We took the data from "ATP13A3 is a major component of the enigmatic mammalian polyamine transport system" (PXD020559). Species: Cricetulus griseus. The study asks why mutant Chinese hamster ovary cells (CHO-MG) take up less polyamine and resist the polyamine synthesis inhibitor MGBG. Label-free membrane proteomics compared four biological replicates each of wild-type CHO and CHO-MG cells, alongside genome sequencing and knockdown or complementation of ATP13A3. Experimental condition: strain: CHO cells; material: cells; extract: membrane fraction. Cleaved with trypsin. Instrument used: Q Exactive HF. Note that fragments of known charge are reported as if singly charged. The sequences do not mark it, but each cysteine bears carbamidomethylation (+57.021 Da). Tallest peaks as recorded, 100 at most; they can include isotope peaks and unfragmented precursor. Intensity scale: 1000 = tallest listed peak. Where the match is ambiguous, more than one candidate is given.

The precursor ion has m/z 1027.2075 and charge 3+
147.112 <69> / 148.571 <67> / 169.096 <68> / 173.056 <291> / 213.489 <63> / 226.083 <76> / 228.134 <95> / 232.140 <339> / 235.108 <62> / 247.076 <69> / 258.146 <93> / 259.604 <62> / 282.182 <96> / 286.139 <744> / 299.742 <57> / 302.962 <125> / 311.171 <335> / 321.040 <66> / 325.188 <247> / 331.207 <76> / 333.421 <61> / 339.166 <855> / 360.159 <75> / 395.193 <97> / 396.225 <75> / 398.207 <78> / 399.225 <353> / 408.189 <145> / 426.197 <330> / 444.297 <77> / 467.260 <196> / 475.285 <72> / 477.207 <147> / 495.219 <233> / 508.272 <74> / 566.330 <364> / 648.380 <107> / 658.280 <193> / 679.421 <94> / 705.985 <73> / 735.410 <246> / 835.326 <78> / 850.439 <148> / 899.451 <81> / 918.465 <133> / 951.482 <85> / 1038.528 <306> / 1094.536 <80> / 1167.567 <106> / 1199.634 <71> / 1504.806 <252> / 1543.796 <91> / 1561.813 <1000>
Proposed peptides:
1. ANGISSYFPVQAAVIPALLESTDSGFLVGR (90%)
Calculated monoisotopic mass: 3078.6026 Da
Share of listed intensity explained: 60%
Bond coverage: 11 of 29
Order taken from the database: N2-I15, P16-L19, G25-F26, G29-R30
Marked peaks: int. PA = 169.10, b3-NH3 = 226.08, int. VQ = 228.13, y2 = 232.14, int. GIS = 258.15, int. IPA = 282.18, int. PVQ = 325.19, y3 = 331.21, b4-NH3 = 339.17, int. PVQA = 396.23, int. YFP = 408.19, b5-NH3 = 426.20, y4 = 444.30, int. PVQAA = 467.26, int. SYFP = 495.22, int. PVQAAV = 566.33, y6 = 648.38, y7 = 735.41, y8 = 850.44, y9 = 951.48, y10 = 1038.53, y11 = 1167.57, y29++ = 1504.81, y15-H2O = 1543.80, y15 = 1561.81